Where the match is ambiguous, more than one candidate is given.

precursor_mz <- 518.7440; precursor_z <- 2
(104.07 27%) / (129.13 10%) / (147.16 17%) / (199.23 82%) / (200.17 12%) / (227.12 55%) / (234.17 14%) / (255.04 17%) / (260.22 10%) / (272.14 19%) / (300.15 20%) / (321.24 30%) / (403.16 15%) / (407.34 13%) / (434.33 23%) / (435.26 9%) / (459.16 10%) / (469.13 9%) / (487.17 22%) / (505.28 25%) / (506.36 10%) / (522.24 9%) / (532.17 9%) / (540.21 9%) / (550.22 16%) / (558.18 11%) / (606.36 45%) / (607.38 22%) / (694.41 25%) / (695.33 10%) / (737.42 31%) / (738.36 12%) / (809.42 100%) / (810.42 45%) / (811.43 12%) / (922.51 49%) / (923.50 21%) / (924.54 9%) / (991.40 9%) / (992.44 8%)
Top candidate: C[+125.0477]AMTALSSK
Conf.: near certain
Formula: C42H73N11O15S2
Calculated monoisotopic mass: 1035.4729 Da
Mass error: +0.5 ppm
Bond coverage: 7 of 8
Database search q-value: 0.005
Neutral mass: 1035.473 Da
Assignments: 104.07 (M immonium), 129.13 (y(1)-H2O), 147.16 (y(1)), 234.17 (y(2)), 272.14 (a(2)), 300.15 (b(2)), 321.24 (y(3)), 403.16 (a(3)), 434.33 (y(4)), 435.26 (y(4) isotope), 505.28 (y(5)), 506.36 (y(5) isotope), 532.17 (b(4)), 606.36 (y(6)), 607.38 (y(6) isotope), 737.42 (y(7)), 738.36 (y(7) isotope)

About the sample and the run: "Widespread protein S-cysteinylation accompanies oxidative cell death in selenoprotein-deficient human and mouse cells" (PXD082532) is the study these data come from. Species in the dataset: Homo sapiens and Mus musculus. The study asks whether disrupting selenocysteine metabolism upstream of GPX4 drives oxidative cell death, measuring protein S-cysteinylation. PSTK-knockout human HT-1080 cells and Txnrd1-knockout mouse Pfa1 cells were treated with or without buthionine sulfoximine to deplete glutathione, in the presence of liproxstatin-1, and cysteinylated, NEM-capped and unmodified cysteines were quantified in the same run. Recorded for this sample: extract: in-gel tryptic digest. The peptides come from proteins digested with trypsin. These are HCD spectra acquired on Orbitrap Fusion Lumos. Fragment m/z values are accurate only to about 0.5.